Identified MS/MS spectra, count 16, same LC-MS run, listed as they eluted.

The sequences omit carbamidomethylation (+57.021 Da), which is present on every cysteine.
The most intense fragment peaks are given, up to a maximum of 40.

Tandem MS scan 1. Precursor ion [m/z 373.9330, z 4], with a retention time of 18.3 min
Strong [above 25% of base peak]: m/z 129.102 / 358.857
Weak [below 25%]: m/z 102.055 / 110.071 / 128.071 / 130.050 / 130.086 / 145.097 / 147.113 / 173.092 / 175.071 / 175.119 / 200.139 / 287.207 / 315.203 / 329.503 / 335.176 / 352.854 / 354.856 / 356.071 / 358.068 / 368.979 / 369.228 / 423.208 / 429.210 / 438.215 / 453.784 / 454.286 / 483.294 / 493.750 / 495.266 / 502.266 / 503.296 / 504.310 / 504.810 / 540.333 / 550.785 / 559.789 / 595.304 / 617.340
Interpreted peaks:
| m/z | ion |
|---|---|
| 147.11 | y1 |
| 495.27 | y9^2+ |
| 559.79 | y10^2+ |
| 595.30 | y11^2+ |
| 129.10 | y1-18 |
| 130.09 | y1-17 |
| 550.79 | y10-18^2+ |
| 175.07 | a2 |
| 102.06 | Imm-E |
Call: DSTAEAKKEEAGEK (highly likely)
Intensity explained: 36%; Source protein: Neurofilament heavy polypeptide (Nefh, P19246)

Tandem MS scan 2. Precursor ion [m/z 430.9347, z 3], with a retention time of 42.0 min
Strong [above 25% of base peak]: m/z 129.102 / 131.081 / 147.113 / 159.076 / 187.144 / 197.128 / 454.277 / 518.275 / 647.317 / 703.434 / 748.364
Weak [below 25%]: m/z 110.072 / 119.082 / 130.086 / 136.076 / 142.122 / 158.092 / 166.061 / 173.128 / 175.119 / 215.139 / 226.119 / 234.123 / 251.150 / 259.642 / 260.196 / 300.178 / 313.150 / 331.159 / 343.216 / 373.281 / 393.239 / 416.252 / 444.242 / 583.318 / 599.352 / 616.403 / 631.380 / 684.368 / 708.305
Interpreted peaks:
| m/z | ion |
|---|---|
| 147.11 | y1 |
| 599.35 | y5 |
| 300.18 | y5^2+ |
| 393.24 | y10^3+ |
| 251.15 | b2 |
| 129.10 | y1-18 |
| 130.09 | y1-17 |
| 110.07 | Imm-H |
Call: LHSILKPQVQK (highly likely)
Intensity explained: 22%; Source protein: Synaptojanin-1 (Synj1, Q8CHC4)

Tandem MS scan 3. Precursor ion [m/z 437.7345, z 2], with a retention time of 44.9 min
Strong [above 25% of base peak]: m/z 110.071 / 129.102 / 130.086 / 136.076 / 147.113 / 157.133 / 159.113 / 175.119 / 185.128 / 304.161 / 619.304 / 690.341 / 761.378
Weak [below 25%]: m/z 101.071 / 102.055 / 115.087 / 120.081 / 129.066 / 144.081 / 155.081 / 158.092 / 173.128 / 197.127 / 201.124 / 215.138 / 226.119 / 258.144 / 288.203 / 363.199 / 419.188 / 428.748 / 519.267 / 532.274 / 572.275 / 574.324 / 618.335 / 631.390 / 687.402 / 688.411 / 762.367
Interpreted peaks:
| m/z | ion |
|---|---|
| 175.12 | y1 |
| 304.16 | y2 |
| 419.19 | y3 |
| 532.27 | y4 |
| 619.30 | y5 |
| 690.34 | y6 |
| 761.38 | y7 |
| 185.13 | b2 |
| 158.09 | y1-17 |
| 157.13 | a2 |
| 173.13 | int SL-28 |
| 201.12 | int SL |
| 102.06 | Imm-E |
Call: LAASLDER (almost certain)
Intensity explained: 54%; Source protein: Voltage-dependent calcium channel beta subunit-associated regulatory protein (Cbarp, Q66L44)

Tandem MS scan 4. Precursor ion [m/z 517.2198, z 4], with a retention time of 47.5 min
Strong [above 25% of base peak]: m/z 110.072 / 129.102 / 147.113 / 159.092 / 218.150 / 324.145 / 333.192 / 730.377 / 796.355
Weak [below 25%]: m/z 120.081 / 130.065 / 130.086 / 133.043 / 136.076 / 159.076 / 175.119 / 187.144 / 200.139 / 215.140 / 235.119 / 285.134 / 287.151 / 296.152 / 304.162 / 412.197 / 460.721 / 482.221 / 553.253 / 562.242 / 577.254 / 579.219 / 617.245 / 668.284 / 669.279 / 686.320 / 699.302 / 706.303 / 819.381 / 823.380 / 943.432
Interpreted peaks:
| m/z | ion |
|---|---|
| 147.11 | y1 |
| 218.15 | y2 |
| 562.24 | y5 |
| 699.30 | y6 |
| 796.36 | y7 |
| 943.43 | y8 |
| 324.15 | b2 |
| 482.22 | b4 |
| 553.25 | b5 |
| 668.28 | b6 |
| 129.10 | y1-18 |
| 130.09 | y1-17 |
| 200.14 | y2-18 |
| 296.15 | a2 |
| 159.08 | int TG |
| 235.12 | int PH |
| 285.13 | int HF |
| 579.22 | int PHNDD |
| 110.07 | Imm-H |
| 120.08 | Imm-F |
| 133.04 | Imm-C(cam) |
| 159.09 | Imm-W |
Call: HWTGADCGTHFPHNDDAK (almost certain)
Intensity explained: 61%; Source protein: Disintegrin and metalloproteinase domain-containing protein 22 (Adam22, Q9R1V6)

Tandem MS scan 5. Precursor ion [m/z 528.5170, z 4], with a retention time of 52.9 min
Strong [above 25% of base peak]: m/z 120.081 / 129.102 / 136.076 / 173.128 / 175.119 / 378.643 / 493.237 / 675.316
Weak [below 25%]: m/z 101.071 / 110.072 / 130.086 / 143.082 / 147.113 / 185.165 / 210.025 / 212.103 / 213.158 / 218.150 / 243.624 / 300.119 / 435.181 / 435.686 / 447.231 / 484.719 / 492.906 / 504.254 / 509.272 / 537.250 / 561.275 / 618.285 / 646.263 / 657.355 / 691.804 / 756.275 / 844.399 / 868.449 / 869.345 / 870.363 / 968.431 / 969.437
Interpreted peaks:
| m/z | ion |
|---|---|
| 175.12 | y1 |
| 447.23 | y4 |
| 504.25 | y5 |
| 561.28 | y6 |
| 618.29 | y7 |
| 675.32 | y8 |
| 537.25 | y12^2+ |
| 657.36 | b7 |
| 868.45 | b9 |
| 243.62 | y5-18^2+ |
| 300.12 | int PSD |
Call: IKTDGAAPNVAPSDVGGGGGTNR (highly likely)
Intensity explained: 25%; Source protein: Contactin-1 (Cntn1, P12960)

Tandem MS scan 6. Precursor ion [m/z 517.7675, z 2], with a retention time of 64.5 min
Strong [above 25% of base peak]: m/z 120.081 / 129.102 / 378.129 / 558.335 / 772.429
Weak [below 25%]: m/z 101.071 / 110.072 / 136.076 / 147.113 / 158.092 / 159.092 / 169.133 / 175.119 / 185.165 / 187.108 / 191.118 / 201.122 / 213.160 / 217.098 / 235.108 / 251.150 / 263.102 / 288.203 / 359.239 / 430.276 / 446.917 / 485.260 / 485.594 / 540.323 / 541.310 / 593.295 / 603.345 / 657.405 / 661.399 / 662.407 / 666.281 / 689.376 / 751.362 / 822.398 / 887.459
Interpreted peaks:
| m/z | ion |
|---|---|
| 175.12 | y1 |
| 288.20 | y2 |
| 359.24 | y3 |
| 430.28 | y4 |
| 558.34 | y5 |
| 657.41 | y6 |
| 772.43 | y7 |
| 887.46 | y8 |
| 263.10 | b2 |
| 378.13 | b3 |
| 158.09 | y1-17 |
| 541.31 | y5-17 |
| 235.11 | a2 |
| 101.07 | Imm-Q |
| 120.08 | Imm-F |
Call: FDDVQAAIR (almost certain)
Intensity explained: 64%; Source protein: Plexin-D1 (Plxnd1, Q3UH93)

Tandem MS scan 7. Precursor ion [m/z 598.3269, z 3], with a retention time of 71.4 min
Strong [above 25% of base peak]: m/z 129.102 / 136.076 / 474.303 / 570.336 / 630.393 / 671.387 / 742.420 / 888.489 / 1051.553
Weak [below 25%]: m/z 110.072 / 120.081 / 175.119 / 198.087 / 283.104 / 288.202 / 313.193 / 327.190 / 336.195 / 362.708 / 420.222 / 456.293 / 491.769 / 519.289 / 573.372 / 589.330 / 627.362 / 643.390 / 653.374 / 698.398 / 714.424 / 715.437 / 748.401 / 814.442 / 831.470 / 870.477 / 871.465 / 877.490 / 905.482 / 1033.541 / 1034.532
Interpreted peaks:
| m/z | ion |
|---|---|
| 175.12 | y1 |
| 288.20 | y2 |
| 474.30 | y4 |
| 573.37 | y5 |
| 630.39 | y6 |
| 831.47 | y8 |
| 888.49 | y9 |
| 1051.55 | y10 |
| 456.29 | b4 |
| 570.34 | b5 |
| 671.39 | b6 |
| 336.20 | b6^2+ |
| 742.42 | b7 |
| 905.48 | b8 |
| 814.44 | y8-17 |
| 870.48 | y9-18 |
| 871.47 | y9-17 |
| 1033.54 | y10-18 |
| 1034.53 | y10-17 |
| 120.08 | b2-17^2+ |
| 653.37 | b6-18 |
| 327.19 | b6-18^2+ |
| 362.71 | b7-18^2+ |
| 643.39 | a6 |
| 714.42 | a7 |
| 877.49 | a8 |
| 136.08 | Imm-Y |
Call: RVTVNTAYGSNGVSVLR (almost certain)
Intensity explained: 83%; Source protein: Neuroplastin (Nptn, P97300)

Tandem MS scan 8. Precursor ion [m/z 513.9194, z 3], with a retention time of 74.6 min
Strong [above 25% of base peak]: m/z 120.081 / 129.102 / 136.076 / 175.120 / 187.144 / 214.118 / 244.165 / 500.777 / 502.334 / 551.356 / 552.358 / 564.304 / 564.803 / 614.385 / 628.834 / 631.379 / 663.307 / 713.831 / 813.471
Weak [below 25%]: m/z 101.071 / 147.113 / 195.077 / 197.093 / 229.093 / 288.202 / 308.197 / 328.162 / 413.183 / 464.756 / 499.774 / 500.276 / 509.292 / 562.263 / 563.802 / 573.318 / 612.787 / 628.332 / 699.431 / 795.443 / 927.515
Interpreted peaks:
| m/z | ion |
|---|---|
| 175.12 | y1 |
| 562.26 | y9^2+ |
| 612.79 | y10^2+ |
| 663.31 | y11^2+ |
| 713.83 | y12^2+ |
| 187.14 | a2 |
Call: ITTTAACMMDLRR (highly likely)
Intensity explained: 16%

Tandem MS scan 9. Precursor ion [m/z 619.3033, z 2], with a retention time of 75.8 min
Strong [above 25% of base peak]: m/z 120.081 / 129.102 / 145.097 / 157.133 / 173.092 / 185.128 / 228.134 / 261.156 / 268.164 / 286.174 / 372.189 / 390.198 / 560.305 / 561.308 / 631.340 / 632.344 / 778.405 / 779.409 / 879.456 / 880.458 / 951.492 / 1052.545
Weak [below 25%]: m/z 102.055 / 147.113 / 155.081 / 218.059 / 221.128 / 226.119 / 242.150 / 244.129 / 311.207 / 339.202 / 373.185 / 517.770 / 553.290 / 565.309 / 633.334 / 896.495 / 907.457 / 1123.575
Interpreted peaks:
| m/z | ion |
|---|---|
| 565.31 | y4 |
| 778.41 | y6 |
| 907.46 | y7 |
| 218.06 | b2 |
| 102.06 | Imm-E |
Call: GCIENVIYNR (highly likely)
Intensity explained: 7%; Source protein: Contactin-associated protein 1 (Cntnap1, O54991)
Likely interfering peptide: LATATFAGIENK, charge 2, m/z 618.34; its peaks: y1 147.11, b2 185.13, y2 261.16, b3 286.17, y3 390.20, y5 560.31, y6 631.34, y8 879.46

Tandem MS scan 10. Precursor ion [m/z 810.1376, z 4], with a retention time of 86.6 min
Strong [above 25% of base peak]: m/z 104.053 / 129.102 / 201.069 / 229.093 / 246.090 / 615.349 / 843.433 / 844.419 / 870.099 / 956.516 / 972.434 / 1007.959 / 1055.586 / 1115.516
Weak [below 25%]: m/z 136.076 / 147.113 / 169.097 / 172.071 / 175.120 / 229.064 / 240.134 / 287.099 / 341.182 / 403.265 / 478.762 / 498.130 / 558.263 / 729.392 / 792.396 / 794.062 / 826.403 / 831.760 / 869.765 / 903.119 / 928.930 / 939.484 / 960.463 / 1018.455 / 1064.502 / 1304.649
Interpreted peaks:
| m/z | ion |
|---|---|
| 147.11 | y1 |
| 403.27 | y3 |
| 615.35 | y5 |
| 729.39 | y6 |
| 843.43 | y7 |
| 956.52 | y8 |
| 478.76 | y8^2+ |
| 1055.59 | y9 |
| 869.77 | y23^3+ |
| 246.09 | b2 |
| 129.10 | y1-18 |
| 826.40 | y7-17 |
| 939.48 | y8-17 |
| 229.06 | b2-17 |
| 172.07 | int NG |
| 229.09 | int NN |
| 287.10 | int NGD |
| 341.18 | int PDK |
| 104.05 | Imm-M |
| 136.08 | Imm-Y |
| 870.10 | y23^3+ M+1 |
Call: MNNGDVDLTNDRYSM(+15.99)VGGNLVINNPDKQK (highly likely)
Intensity explained: 61%; Source protein: Contactin-1 (Cntn1, P12960)

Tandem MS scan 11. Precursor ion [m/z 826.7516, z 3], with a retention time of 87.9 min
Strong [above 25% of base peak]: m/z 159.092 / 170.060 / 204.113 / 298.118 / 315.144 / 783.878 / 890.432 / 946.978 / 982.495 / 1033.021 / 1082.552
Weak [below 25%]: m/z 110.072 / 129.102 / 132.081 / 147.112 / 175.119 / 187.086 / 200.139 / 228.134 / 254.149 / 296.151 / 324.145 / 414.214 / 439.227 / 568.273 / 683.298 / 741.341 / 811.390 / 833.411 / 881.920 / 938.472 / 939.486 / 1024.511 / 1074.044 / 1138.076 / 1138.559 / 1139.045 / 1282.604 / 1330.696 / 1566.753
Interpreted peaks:
| m/z | ion |
|---|---|
| 175.12 | y1 |
| 439.23 | y3 |
| 568.27 | y4 |
| 683.30 | y5 |
| 811.39 | y6 |
| 939.49 | y7 |
| 1282.60 | y10 |
| 1566.75 | y13 |
| 783.88 | y13^2+ |
| 833.41 | y14^2+ |
| 890.43 | y15^2+ |
| 946.98 | y16^2+ |
| 982.50 | y17^2+ |
| 1033.02 | y18^2+ |
| 1082.55 | y19^2+ |
| 315.14 | b2 |
| 414.21 | b3 |
| 881.92 | y15-17^2+ |
| 938.47 | y16-17^2+ |
| 1024.51 | y18-17^2+ |
| 1074.04 | y19-17^2+ |
| 1138.08 | y20-17^2+ |
| 298.12 | b2-17 |
| 200.14 | int QV-28 |
| 228.13 | int QV |
| 159.09 | Imm-W |
Call: WQVTAINVGNINNDKKDETYR (almost certain)
Intensity explained: 76%; Source protein: Glutamate receptor 2 (Gria2, P23819)

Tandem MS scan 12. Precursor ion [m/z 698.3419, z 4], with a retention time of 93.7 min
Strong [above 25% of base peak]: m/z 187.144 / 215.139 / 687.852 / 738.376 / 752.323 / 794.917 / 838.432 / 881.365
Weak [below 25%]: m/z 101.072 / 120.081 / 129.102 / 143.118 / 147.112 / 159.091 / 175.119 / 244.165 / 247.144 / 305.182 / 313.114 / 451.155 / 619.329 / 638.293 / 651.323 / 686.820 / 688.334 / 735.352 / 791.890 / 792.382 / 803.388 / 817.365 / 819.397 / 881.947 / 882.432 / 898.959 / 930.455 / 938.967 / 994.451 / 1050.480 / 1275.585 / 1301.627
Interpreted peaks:
| m/z | ion |
|---|---|
| 147.11 | y1 |
| 305.18 | y3 |
| 752.32 | y7 |
| 881.37 | y8 |
| 994.45 | y9 |
| 1301.63 | y12 |
| 651.32 | y12^2+ |
| 215.14 | b2 |
| 687.85 | b12^2+ |
| 898.96 | b16^2+ |
| 129.10 | y1-18 |
| 817.37 | y8-64 |
| 930.46 | y9-64 |
| 187.14 | a2 |
| 159.09 | Imm-W |
Call: TILSDDWKDAKTDPPIIEGNM(+15.99)ESAK (highly likely)
Intensity explained: 50%; Source protein: Contactin-1 (Cntn1, P12960)

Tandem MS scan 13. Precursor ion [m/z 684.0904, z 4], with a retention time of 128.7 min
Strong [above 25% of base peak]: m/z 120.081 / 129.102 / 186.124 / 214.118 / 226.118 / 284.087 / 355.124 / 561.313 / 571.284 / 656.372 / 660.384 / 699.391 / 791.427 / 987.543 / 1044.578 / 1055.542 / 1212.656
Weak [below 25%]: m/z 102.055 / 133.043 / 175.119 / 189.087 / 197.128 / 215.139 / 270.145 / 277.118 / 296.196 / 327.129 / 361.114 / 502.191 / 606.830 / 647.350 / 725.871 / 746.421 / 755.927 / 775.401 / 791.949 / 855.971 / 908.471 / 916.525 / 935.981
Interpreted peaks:
| m/z | ion |
|---|---|
| 175.12 | y1 |
| 561.31 | y4 |
| 660.38 | y5 |
| 791.43 | y6 |
| 987.54 | y8 |
| 1212.66 | y10 |
| 606.83 | y10^2+ |
| 699.39 | y12^2+ |
| 755.93 | y13^2+ |
| 855.97 | y15^2+ |
| 935.98 | y16^2+ |
| 284.09 | b3-18 |
| 355.12 | b4-18 |
| 502.19 | b5-18 |
| 102.06 | a1 |
| 186.12 | int GK |
| 197.13 | int PV |
| 215.14 | int LT |
| 226.12 | int PQ |
| 277.12 | int FE |
| 120.08 | Imm-F |
| 133.04 | Imm-C(cam) |
Call: EGDAFELTCEAIGKPQPVMVTWVR (highly likely)
Intensity explained: 63%; Source protein: Cell adhesion molecule 1 (Cadm1, Q8R5M8)

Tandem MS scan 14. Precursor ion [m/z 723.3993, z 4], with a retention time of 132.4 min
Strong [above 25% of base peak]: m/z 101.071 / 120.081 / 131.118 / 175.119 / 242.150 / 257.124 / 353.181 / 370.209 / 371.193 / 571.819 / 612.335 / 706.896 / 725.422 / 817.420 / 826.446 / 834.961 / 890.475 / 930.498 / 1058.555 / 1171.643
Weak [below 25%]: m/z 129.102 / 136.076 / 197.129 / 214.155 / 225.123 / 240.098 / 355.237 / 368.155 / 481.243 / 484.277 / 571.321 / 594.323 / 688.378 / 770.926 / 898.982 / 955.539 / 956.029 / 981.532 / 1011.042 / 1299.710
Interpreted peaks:
| m/z | ion |
|---|---|
| 175.12 | y1 |
| 688.38 | y5 |
| 817.42 | y6 |
| 930.50 | y7 |
| 1058.56 | y8 |
| 1171.64 | y9 |
| 1299.71 | y10 |
| 706.90 | y11^2+ |
| 770.93 | y12^2+ |
| 834.96 | y13^2+ |
| 898.98 | y14^2+ |
| 955.54 | y15^2+ |
| 242.15 | b2 |
| 355.24 | b3 |
| 484.28 | b4 |
| 612.34 | b5 |
| 725.42 | b6 |
| 981.53 | b8 |
| 826.45 | y13-17^2+ |
| 890.48 | y14-17^2+ |
| 1011.04 | y16-17^2+ |
| 225.12 | b2-17 |
| 594.32 | b5-18 |
| 214.16 | a2 |
| 257.12 | int QQ |
| 353.18 | int QLE-18 |
| 370.21 | int QIQ |
| 371.19 | int QLE |
| 101.07 | Imm-Q |
Call: LQLEQIQQLQQQLQLQLEEQKQR (almost certain)
Intensity explained: 77%; Source protein: Protein bassoon (Bsn, O88737)

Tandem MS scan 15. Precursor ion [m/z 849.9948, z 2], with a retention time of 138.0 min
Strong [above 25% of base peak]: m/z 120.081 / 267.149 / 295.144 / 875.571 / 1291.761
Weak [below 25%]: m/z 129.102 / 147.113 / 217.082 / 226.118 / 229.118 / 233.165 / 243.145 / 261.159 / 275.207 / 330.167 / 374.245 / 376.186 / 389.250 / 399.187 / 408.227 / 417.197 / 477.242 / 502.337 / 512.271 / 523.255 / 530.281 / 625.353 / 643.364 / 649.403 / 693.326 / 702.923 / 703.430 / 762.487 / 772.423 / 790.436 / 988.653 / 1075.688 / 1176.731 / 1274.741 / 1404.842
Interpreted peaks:
| m/z | ion |
|---|---|
| 147.11 | y1 |
| 275.21 | y2 |
| 389.25 | y3 |
| 502.34 | y4 |
| 649.40 | y5 |
| 762.49 | y6 |
| 875.57 | y7 |
| 988.65 | y8 |
| 1075.69 | y9 |
| 1176.73 | y10 |
| 1291.76 | y11 |
| 1404.84 | y12 |
| 702.92 | y12^2+ |
| 295.14 | b2 |
| 408.23 | b3 |
| 523.26 | b4 |
| 129.10 | y1-18 |
| 1274.74 | y11-17 |
| 693.33 | b6-18 |
| 267.15 | a2 |
| 217.08 | int DT |
| 229.12 | int ID |
| 233.17 | int FI-28 |
| 243.15 | int NK |
| 261.16 | int FI |
| 330.17 | int IDT |
| 374.25 | int ILF |
| 376.19 | int FID |
| 417.20 | int IDTS |
| 120.08 | Imm-F |
| 703.43 | y12^2+ M+1 |
Call: FFIDTSIILFLNKK (almost certain)
Intensity explained: 92%; Source protein: Guanine nucleotide-binding protein G(o) subunit alpha (Gnao1, P18872)

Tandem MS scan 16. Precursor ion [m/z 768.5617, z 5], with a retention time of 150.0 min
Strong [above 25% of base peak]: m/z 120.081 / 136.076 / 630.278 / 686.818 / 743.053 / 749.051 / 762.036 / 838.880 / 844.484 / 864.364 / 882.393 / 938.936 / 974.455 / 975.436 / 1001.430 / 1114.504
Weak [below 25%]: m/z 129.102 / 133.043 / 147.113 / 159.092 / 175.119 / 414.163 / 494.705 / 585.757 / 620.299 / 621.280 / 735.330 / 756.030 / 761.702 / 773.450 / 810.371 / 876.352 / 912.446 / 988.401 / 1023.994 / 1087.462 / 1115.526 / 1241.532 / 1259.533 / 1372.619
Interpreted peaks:
| m/z | ion |
|---|---|
| 175.12 | y1 |
| 620.30 | y5 |
| 735.33 | y6 |
| 864.36 | y7 |
| 1001.43 | y8 |
| 1114.50 | y9 |
| 810.37 | y13^2+ |
| 838.88 | y14^2+ |
| 882.39 | y15^2+ |
| 938.94 | y16^2+ |
| 974.46 | y17^2+ |
| 1023.99 | y18^2+ |
| 988.40 | b7 |
| 494.71 | b7^2+ |
| 1087.46 | b8 |
| 1259.53 | b10 |
| 630.28 | b10^2+ |
| 1372.62 | b11 |
| 686.82 | b11^2+ |
| 585.76 | b9-18^2+ |
| 1241.53 | b10-18 |
| 621.28 | b10-18^2+ |
| 120.08 | Imm-F |
| 133.04 | Imm-C(cam) |
| 136.08 | Imm-Y |
| 159.09 | Imm-W |
Call: WIHCFEDVTAIIFCVALSGYDQVLHEDETTNR (almost certain)
Intensity explained: 69%; Source protein: Guanine nucleotide-binding protein G(o) subunit alpha (Gnao1, P18872)

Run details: In terms of species, the sample is from Mus musculus. Sample conditions: genotype: wild type; material: forebrain; extract: integral membrane fraction (carbonate-extracted); time: adult. Protease: trypsin.